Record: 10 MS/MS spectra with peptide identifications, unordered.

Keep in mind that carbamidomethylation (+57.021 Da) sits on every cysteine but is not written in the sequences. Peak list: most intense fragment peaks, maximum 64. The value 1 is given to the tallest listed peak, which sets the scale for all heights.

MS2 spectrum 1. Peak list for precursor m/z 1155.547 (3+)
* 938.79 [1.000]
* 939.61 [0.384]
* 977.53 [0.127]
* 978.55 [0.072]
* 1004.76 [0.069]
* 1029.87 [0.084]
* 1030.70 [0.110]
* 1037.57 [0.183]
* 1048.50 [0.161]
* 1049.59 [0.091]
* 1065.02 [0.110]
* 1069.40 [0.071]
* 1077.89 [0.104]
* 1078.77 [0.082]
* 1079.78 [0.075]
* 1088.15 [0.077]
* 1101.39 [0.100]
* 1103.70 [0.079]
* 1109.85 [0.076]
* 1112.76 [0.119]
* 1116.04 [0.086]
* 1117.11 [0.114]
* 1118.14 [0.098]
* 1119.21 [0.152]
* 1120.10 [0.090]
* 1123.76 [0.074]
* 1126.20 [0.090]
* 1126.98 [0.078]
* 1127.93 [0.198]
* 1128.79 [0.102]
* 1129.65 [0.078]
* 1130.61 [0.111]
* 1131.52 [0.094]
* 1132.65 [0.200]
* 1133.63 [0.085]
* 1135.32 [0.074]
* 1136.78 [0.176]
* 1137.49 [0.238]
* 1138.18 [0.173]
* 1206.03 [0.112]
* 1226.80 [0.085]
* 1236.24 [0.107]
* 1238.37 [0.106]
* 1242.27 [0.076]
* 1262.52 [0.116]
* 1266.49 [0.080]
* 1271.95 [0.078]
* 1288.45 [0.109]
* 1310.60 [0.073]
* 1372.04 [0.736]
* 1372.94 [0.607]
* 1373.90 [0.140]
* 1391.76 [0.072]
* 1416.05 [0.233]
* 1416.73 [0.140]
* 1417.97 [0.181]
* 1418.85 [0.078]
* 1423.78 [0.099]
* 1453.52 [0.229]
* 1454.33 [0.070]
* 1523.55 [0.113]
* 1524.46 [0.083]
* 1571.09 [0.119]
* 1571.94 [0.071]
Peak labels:
  977.53 y8
  1048.50 y9
  1262.52 y11
  1391.76 y12
  1417.97 y25 2+
  1453.52 y26 2+
  1310.60 b12
  1423.78 b13
  1037.57 b19 2+
  1416.05 b26 2+
  1523.55 b28 2+
  978.55 y8 iso1
  1049.59 y9 iso1
Assignment: (ac)-STSELACTYAALILHDDGLEITADNINTICK [very likely]
Matched intensity: 19% | Backbone bonds with an ion: 10 of 30 | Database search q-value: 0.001 | Species: Chlamydomonas reinhardtii | Precursor neutral mass: 3463.619 Da | Residues whose order the peaks leave open: S1-L5, C7-L12, L14-L19, I21-T22, D24-I26, N27-T28, I29-K31

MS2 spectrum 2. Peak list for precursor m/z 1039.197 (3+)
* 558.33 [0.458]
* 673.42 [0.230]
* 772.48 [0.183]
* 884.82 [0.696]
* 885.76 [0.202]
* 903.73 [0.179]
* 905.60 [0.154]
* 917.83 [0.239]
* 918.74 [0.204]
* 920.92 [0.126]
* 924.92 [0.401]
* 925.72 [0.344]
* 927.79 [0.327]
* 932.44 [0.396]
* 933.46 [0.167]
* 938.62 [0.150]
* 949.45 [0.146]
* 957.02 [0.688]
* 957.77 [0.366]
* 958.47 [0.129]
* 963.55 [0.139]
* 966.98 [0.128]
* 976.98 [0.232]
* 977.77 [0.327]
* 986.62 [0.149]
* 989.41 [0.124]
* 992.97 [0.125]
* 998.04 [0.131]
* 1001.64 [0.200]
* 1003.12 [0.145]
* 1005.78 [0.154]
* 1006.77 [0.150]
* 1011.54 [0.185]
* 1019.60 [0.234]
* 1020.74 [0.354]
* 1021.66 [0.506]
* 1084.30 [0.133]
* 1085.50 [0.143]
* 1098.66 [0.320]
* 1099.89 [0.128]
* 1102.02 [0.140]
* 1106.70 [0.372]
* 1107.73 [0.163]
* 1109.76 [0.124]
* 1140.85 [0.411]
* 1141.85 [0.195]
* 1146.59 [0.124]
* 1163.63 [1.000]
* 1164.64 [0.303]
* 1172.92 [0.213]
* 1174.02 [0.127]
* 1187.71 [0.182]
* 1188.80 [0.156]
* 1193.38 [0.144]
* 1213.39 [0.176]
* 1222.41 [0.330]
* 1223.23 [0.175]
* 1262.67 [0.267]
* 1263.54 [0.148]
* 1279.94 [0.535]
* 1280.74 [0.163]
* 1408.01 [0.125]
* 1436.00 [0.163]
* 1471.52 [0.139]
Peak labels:
  558.33 y6
  673.42 y7
  772.48 y8
  932.44 y9
  1019.60 y10
  1106.70 y11
  1163.63 y12
  1262.67 y13
  927.79 b17 2+
  1005.78 b19 2+
  1172.92 b22 2+
  1222.41 b23 2+
  1279.94 b24 2+
  1436.00 b28 2+
  1471.52 b29 2+
  1146.59 y12-NH3
  1213.39 b23-H2O 2+
  933.46 y9 iso1
  1107.73 y11 iso1
  1164.64 y12 iso1
  1263.54 y13 iso1
Assignment: YGEPLSLDTPIKVDLIVVGSSCVDPASGAR [very likely]
Matched intensity: 39% | Backbone bonds with an ion: 10 of 29 | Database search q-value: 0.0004 | Species: Chlamydomonas reinhardtii | Precursor neutral mass: 3114.569 Da | Residues whose order the peaks leave open: Y1-V17, P25-G28

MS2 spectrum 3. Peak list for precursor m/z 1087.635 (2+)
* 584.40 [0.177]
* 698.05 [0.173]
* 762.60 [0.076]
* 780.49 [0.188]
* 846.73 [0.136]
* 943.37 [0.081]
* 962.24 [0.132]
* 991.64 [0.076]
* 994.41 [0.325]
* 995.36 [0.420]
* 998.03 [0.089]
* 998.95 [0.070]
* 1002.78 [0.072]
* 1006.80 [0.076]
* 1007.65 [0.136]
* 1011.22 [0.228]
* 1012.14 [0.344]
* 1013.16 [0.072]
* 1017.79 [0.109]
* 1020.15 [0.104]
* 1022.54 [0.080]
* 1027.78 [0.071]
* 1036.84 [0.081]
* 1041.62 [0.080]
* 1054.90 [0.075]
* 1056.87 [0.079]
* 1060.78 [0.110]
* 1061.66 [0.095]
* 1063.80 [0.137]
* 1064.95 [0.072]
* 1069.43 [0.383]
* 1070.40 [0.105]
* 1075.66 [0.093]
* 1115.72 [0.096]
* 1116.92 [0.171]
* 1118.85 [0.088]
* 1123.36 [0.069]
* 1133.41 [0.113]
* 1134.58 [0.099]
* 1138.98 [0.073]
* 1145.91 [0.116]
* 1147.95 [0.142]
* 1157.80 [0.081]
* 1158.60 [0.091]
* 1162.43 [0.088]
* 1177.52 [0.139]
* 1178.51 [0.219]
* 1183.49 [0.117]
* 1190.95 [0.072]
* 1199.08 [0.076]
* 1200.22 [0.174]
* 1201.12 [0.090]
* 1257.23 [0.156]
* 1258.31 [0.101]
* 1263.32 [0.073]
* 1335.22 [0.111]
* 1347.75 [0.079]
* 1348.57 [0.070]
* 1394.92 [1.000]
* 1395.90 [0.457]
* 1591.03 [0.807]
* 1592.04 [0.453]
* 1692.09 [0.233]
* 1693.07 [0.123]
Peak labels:
  1027.78 y9
  1394.92 y14
  698.05 y14 2+
  1591.03 y16
  1692.09 y17
  846.73 y17 2+
  1002.78 y21 2+
  584.40 b7
  780.49 b9
  991.64 b12
  762.60 b9-H2O
  1347.75 a16
  1395.90 y14 iso1
  1592.04 y16 iso1
  1693.07 y17 iso1
Assignment: AVAGAITPVPGGVGPMTIAILLR [very likely]
Matched intensity: 40% | Backbone bonds with an ion: 6 of 22 | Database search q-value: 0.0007 | Species: Chlamydomonas reinhardtii | Precursor neutral mass: 2173.255 Da | Residues whose order the peaks leave open: A1-V2, A3-I6, P8-V9, P10-G12, V13-G14, P15-R23

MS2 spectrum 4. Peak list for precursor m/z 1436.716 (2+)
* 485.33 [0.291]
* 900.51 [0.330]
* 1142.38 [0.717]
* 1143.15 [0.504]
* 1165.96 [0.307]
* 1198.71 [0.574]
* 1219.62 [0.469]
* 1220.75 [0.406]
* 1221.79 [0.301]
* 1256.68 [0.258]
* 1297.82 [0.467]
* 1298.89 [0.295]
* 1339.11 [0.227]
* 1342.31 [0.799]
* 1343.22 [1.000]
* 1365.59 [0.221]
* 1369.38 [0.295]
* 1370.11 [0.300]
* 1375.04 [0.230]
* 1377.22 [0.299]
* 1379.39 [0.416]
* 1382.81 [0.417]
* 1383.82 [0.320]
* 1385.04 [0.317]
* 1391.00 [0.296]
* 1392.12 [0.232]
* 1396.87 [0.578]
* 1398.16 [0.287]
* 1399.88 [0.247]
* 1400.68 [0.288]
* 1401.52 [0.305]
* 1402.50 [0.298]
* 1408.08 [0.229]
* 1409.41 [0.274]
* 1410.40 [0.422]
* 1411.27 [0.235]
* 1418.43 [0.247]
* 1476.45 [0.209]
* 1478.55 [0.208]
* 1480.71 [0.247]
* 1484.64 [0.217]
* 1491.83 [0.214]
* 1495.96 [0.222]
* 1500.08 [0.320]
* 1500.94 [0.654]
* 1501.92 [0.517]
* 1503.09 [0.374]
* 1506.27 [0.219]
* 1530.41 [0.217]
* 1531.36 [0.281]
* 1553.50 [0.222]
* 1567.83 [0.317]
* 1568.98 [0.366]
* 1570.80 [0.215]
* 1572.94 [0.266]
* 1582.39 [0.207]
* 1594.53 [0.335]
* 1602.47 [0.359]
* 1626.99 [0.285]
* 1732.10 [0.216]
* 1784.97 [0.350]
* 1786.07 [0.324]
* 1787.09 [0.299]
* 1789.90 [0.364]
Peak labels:
  485.33 y5
  900.51 y10
  1198.71 y13
  1297.82 y14
  1396.87 y15
  1495.96 y16
  1626.99 y17
  1298.89 y14 iso1
Assignment: FTIPASAISDENMVVVNLAAASADPAAAR [very likely]
Matched intensity: 14% | Backbone bonds with an ion: 7 of 28 | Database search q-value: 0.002 | Species: Chlamydomonas reinhardtii | Precursor neutral mass: 2871.417 Da | Residues whose order the peaks leave open: F1-N12, N17-A19, A20-D24, P25-R29

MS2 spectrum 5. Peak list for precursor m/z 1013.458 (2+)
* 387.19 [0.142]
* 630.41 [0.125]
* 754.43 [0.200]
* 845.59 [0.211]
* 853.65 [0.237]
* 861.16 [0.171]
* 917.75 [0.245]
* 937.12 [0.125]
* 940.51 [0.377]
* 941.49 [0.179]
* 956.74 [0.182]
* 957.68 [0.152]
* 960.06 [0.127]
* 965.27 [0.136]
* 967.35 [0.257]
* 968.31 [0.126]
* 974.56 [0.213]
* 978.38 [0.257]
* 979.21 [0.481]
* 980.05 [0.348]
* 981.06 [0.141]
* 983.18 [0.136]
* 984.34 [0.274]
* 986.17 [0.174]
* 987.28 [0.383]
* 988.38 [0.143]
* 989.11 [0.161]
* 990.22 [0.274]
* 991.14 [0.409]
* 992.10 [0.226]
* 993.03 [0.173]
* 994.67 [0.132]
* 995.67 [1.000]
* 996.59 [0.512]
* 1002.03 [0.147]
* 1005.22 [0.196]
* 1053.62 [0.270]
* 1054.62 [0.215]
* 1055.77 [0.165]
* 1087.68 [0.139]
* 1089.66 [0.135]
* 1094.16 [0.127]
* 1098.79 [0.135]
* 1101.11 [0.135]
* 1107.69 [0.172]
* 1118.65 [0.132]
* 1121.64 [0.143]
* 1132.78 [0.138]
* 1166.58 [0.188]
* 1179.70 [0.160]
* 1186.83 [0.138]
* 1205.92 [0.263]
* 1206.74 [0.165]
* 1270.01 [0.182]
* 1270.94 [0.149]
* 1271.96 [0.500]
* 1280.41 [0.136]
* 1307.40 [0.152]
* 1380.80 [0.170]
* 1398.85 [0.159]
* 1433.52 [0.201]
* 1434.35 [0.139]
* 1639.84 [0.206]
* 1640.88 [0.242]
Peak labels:
  1179.70 y9
  1639.84 y13
  387.19 b3
  1166.58 b10
  630.41 b5-NH3
  1640.88 y13 iso1
Assignment: RDDMESLGYVMMYFLR [very likely]
Matched intensity: 8% | Backbone bonds with an ion: 3 of 15 | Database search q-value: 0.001 | Precursor neutral mass: 2024.901 Da | Residues whose order the peaks leave open: R1-D3, M4-L7, G8-V10, M11-R16

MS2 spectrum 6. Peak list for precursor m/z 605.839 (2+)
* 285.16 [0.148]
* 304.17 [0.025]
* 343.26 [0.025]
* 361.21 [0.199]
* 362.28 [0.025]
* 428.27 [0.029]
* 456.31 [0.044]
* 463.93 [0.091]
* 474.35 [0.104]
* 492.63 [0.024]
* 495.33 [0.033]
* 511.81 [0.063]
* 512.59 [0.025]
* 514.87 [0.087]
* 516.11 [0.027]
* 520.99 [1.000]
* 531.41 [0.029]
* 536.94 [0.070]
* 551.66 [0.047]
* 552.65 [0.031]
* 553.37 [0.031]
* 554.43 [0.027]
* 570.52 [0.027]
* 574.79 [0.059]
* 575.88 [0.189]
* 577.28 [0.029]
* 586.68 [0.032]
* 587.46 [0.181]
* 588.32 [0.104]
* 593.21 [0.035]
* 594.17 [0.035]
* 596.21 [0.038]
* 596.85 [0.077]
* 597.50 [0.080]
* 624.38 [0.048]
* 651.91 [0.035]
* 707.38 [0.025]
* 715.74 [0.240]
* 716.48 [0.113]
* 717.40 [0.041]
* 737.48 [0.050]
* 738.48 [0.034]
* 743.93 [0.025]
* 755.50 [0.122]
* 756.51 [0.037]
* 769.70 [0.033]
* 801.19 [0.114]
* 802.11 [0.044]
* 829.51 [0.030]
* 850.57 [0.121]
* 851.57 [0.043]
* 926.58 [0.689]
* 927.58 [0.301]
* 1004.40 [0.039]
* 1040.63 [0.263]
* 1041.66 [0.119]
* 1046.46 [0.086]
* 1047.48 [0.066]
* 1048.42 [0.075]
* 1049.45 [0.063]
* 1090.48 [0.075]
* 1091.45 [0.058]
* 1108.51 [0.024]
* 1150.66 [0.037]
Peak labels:
  304.17 y2
  361.21 y3
  474.35 y4
  587.46 y5
  716.48 y6
  829.51 y7
  926.58 y8
  463.93 y8 2+
  1040.63 y9
  520.99 y9 2+
  285.16 b3
  495.33 b5
  624.38 b6
  737.48 b7
  850.57 b8
  343.26 y3-H2O
  456.31 y4-H2O
  596.85 parent-H2O 2+
  362.28 y3 iso1
  717.40 y6 iso1
  851.57 b8 iso1
  927.58 y8 iso1
  1041.66 y9 iso1
Assignment: AVNPLELLGER [near certain]
Matched intensity: 62% | Backbone bonds with an ion: 8 of 10 | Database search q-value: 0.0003 | Species: Chlamydomonas reinhardtii | Precursor neutral mass: 1209.663 Da | Residues whose order the peaks leave open: A1-V2, E10-R11

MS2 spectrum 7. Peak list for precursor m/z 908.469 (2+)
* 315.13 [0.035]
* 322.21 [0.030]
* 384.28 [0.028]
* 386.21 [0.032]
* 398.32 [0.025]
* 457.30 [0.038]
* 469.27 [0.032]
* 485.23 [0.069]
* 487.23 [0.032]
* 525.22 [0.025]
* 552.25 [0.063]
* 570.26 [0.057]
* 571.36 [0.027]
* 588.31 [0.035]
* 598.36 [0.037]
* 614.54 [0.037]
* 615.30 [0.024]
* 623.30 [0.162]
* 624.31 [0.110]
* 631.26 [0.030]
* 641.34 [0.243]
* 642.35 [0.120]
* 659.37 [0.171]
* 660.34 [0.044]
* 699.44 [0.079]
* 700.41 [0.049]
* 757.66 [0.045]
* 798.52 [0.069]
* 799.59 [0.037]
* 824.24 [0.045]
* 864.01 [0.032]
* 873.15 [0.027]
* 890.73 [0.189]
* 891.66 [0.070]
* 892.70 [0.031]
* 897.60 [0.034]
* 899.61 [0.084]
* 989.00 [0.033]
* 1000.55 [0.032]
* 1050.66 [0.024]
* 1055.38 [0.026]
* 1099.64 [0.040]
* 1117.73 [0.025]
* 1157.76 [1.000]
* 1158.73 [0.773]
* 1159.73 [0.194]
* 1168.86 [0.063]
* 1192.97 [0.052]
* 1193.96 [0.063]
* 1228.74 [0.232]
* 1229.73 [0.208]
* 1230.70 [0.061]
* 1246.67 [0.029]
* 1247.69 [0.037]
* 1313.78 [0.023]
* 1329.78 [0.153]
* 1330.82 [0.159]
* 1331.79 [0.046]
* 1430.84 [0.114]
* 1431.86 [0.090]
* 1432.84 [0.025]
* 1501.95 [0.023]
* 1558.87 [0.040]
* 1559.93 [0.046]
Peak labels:
  322.21 y2
  485.23 y3
  598.36 y4
  699.44 y5
  798.52 y6
  897.60 y7
  1157.76 y9
  1228.74 y10
  1329.78 y11
  1430.84 y12
  1501.95 y13
  1558.87 y14
  873.15 y15 2+
  315.13 b3
  386.21 b4
  487.23 b5
  588.31 b6
  659.37 b7
  1117.73 b11
  1331.79 b13
  469.27 b5-H2O
  570.26 b6-H2O
  641.34 b7-H2O
  1000.55 b10-H2O
  1099.64 b11-H2O
  1313.78 b13-H2O
  899.61 parent-H2O 2+
  571.36 b6-H2O iso1
  642.35 b7-H2O iso1
  660.34 b7 iso1
  799.59 y6 iso1
  1158.73 y9 iso1
  1229.73 y10 iso1
  1330.82 y11 iso1
  1431.86 y12 iso1
  1559.93 y14 iso1
Assignment: AWGATTAPYVVTLYFR [near certain]
Matched intensity: 73% | Backbone bonds with an ion: 13 of 15 | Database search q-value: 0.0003 | Species: Chlamydomonas reinhardtii | Precursor neutral mass: 1814.923 Da | Residues whose order the peaks leave open: P8-Y9, F15-R16

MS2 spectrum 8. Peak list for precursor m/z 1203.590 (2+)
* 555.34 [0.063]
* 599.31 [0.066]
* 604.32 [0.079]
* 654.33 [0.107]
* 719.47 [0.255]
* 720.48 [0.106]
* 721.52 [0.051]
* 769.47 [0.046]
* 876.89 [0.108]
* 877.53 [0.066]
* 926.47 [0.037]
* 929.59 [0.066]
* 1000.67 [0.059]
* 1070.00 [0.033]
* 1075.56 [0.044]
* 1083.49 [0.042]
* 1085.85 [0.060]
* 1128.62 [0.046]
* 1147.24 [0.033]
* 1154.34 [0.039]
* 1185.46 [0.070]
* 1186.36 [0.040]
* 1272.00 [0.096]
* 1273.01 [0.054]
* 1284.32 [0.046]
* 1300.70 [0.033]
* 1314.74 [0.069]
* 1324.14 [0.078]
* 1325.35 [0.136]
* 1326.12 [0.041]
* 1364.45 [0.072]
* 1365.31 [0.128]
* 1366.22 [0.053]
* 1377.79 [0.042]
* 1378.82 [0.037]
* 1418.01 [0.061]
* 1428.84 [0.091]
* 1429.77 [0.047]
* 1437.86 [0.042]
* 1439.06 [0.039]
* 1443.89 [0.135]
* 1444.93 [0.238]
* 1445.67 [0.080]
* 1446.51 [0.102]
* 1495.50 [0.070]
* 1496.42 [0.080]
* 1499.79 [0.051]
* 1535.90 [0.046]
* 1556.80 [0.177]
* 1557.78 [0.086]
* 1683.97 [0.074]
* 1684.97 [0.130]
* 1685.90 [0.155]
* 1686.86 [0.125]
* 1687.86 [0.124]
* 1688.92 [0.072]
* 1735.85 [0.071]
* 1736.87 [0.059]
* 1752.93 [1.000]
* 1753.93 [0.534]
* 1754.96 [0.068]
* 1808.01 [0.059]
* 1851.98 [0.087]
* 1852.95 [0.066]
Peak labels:
  599.31 y4
  769.47 y6
  929.59 y7
  1000.67 y8
  1128.62 y9
  1314.74 y11
  1428.84 y12
  1499.79 y13
  1556.80 y14
  1752.93 y16
  876.89 y16 2+
  1851.98 y17
  926.47 y17 2+
  1147.24 y21 2+
  555.34 b5
  654.33 b6
  1808.01 b18
  1735.85 y16-NH3
  1429.77 y12 iso1
  1557.78 y14 iso1
  1736.87 y16-NH3 iso1
  1753.93 y16 iso1
  1852.95 y17 iso1
Assignment: IQVDVVPVGANGEQACAVNYFR [near certain]
Matched intensity: 48% | Backbone bonds with an ion: 12 of 21 | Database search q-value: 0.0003 | Precursor neutral mass: 2405.165 Da | Residues whose order the peaks leave open: Q2-V5, P7-V8, G12-E13, A17-V18, N19-R22

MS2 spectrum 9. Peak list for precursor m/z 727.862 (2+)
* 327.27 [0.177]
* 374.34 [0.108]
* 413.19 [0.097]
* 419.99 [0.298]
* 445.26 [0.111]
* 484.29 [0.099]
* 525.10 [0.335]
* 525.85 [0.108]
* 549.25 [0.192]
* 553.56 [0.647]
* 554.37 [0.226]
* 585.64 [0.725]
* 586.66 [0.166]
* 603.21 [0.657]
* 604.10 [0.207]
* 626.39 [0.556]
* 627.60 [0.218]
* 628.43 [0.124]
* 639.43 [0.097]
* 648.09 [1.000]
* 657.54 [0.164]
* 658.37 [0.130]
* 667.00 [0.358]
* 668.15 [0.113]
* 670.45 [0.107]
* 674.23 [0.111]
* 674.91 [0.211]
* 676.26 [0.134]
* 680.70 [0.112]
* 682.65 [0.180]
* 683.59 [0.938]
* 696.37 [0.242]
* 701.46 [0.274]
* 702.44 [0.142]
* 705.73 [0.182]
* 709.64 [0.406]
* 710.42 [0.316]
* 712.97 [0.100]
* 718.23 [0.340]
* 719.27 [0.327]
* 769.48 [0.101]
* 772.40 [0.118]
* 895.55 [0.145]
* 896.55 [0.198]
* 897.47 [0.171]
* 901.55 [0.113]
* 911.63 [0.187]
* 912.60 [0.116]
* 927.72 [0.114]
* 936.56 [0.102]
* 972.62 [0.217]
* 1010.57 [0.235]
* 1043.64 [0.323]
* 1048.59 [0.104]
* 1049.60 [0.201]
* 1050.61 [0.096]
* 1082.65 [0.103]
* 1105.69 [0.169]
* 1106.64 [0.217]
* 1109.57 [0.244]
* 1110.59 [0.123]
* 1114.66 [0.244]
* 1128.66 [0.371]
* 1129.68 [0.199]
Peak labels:
  445.26 y5
  1128.66 y13
  327.27 b4
  911.63 b11
  1010.57 b12
  1109.57 b13
  769.48 y9-NH3
  912.60 b11 iso1
  1110.59 b13 iso1
  1129.68 y13 iso1
Assignment: SAPAPASSNGAVVNAAA [very likely]
Matched intensity: 12% | Backbone bonds with an ion: 4 of 16 | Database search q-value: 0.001 | Species: Chlamydomonas reinhardtii | Precursor neutral mass: 1453.709 Da | Residues whose order the peaks leave open: S1-A4, P5-A11, N14-A17

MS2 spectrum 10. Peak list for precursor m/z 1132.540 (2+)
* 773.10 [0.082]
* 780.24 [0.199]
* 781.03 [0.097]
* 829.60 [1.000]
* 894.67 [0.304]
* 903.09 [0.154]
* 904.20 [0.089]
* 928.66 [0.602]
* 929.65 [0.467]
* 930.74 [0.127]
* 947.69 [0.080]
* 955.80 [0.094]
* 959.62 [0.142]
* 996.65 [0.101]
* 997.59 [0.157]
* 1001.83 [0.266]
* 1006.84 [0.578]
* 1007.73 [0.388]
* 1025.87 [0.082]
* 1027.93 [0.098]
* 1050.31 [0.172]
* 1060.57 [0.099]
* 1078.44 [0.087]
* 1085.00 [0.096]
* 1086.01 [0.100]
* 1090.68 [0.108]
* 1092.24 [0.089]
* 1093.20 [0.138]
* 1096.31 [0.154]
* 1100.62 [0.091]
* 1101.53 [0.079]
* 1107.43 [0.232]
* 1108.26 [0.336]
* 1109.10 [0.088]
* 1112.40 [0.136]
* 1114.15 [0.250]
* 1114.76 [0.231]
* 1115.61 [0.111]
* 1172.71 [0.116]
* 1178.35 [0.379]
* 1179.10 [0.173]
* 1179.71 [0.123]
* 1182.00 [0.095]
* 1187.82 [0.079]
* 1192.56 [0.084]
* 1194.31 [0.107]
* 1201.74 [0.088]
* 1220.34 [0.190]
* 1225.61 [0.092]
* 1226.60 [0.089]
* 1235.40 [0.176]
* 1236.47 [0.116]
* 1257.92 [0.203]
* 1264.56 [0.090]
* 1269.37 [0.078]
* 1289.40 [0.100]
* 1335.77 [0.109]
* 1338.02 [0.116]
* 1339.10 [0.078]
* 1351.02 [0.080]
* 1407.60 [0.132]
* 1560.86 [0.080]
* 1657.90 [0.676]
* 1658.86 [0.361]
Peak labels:
  1107.43 y11
  1335.77 y13
  1560.86 y15
  1657.90 y16
  829.60 y16 2+
  903.09 y17 2+
  1658.86 y16 iso1
Assignment: LTSASFPPQDLNEACTSAGVAK [very likely]
Matched intensity: 22% | Backbone bonds with an ion: 5 of 21 | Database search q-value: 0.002 | Species: Chlamydomonas reinhardtii | Precursor neutral mass: 2263.065 Da | Residues whose order the peaks leave open: L1-S5, P8-Q9, D10-L11, N12-K22

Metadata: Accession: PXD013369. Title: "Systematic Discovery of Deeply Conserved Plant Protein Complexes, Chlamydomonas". Material from Chlamydomonas reinhardtii was analysed. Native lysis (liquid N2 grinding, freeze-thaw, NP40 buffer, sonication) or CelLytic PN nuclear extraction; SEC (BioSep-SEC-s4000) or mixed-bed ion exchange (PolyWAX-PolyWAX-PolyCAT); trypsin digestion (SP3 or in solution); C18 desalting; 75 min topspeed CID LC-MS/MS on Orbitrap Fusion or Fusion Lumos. Sample conditions: run type: fraction series; strain: UTEX 2337 (cell wall-less); material: whole cells; extract: nuclear extract (CelLytic PN kit); method: size exclusion fractionation (BioSep-SEC-s4000), Orbitrap Fusion; fraction: 34. The proteins had been digested by trypsin. Fragment m/z values are accurate only to about 0.5.